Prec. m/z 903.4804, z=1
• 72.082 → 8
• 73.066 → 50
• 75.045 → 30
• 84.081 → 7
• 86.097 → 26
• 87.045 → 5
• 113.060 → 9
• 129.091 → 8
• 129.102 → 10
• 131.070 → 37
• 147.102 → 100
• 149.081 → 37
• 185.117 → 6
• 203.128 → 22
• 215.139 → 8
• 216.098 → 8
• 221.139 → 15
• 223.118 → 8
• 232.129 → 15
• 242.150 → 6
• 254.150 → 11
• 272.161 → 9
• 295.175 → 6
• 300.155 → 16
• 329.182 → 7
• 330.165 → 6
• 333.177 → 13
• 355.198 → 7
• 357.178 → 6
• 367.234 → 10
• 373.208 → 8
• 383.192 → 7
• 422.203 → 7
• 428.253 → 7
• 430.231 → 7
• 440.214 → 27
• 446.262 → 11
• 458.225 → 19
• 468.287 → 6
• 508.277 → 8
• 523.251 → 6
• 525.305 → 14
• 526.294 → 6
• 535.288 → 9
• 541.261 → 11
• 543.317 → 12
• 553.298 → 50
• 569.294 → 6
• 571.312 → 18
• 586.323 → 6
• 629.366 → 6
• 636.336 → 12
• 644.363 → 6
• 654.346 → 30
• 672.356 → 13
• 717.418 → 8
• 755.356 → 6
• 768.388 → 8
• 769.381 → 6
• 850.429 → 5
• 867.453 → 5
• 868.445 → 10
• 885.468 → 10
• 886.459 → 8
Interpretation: GELGTLTNV
ID confidence: almost certain
Not ruled out: n/a
Chemical formula: C38H66N10O15
Calculated mass: 902.4709 Da
Bonds covered: 6 of 8
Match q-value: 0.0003
Protein match: Deoxyribose-phosphate aldolase (DERA, Q9Y315)
Protein's organism: Homo sapiens
Precursor neutral mass: 902.473 Da
Ion assignments:
• 72.082 → 8 (imm V)
• 73.066 → 50 (unassigned)
• 75.045 → 30 (unassigned)
• 84.081 → 7 (unassigned)
• 86.097 → 26 (imm L/I)
• 87.045 → 5 (unassigned)
• 113.060 → 9 (unassigned)
• 129.091 → 8 (unassigned)
• 129.102 → 10 (unassigned)
• 131.070 → 37 (unassigned)
• 147.102 → 100 (unassigned)
• 149.081 → 37 (unassigned)
• 185.117 → 6 (unassigned)
• 203.128 → 22 (unassigned)
• 215.139 → 8 (unassigned)
• 216.098 → 8 (unassigned)
• 221.139 → 15 (unassigned)
• 223.118 → 8 (unassigned)
• 232.129 → 15 (y_2)
• 242.150 → 6 (unassigned)
• 254.150 → 11 (unassigned)
• 272.161 → 9 (a_3)
• 295.175 → 6 (unassigned)
• 300.155 → 16 (b_3)
• 329.182 → 7 (a_4)
• 330.165 → 6 (unassigned)
• 333.177 → 13 (y_3)
• 355.198 → 7 (unassigned)
• 357.178 → 6 (b_4)
• 367.234 → 10 (unassigned)
• 373.208 → 8 (int(GTLT))
• 383.192 → 7 (unassigned)
• 422.203 → 7 (unassigned)
• 428.253 → 7 (y_4-H2O)
• 430.231 → 7 (a_5)
• 440.214 → 27 (b_5-H2O)
• 446.262 → 11 (y_4)
• 458.225 → 19 (b_5)
• 468.287 → 6 (unassigned)
• 508.277 → 8 (unassigned)
• 523.251 → 6 (unassigned)
• 525.305 → 14 (unassigned)
• 526.294 → 6 (unassigned)
• 535.288 → 9 (unassigned)
• 541.261 → 11 (unassigned)
• 543.317 → 12 (a_6)
• 553.298 → 50 (b_6-H2O)
• 569.294 → 6 (unassigned)
• 571.312 → 18 (b_6)
• 586.323 → 6 (y_6-H2O)
• 629.366 → 6 (unassigned)
• 636.336 → 12 (unassigned)
• 644.363 → 6 (a_7)
• 654.346 → 30 (b_7-H2O)
• 672.356 → 13 (b_7)
• 717.418 → 8 (y_7)
• 755.356 → 6 (unassigned)
• 768.388 → 8 (b_8-H2O)
• 769.381 → 6 (b_8-NH3)
• 850.429 → 5 (unassigned)
• 867.453 → 5 (unassigned)
• 868.445 → 10 (unassigned)
• 885.468 → 10 (parent-H2O)
• 886.459 → 8 (parent-NH3)

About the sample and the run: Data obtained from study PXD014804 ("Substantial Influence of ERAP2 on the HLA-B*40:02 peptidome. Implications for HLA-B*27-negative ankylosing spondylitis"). Sample: Homo sapiens. Experimental condition: strain: HMy2.C1R transfected with HLA-B*40:02; material: B lymphoblastoid cells; extract: HLA class I-bound peptides (W6/32 immunoaffinity, acid elution). Was there a digestion step? No, the peptides were measured without protease treatment. MS/MS on Q Exactive, fragmentation by HCD.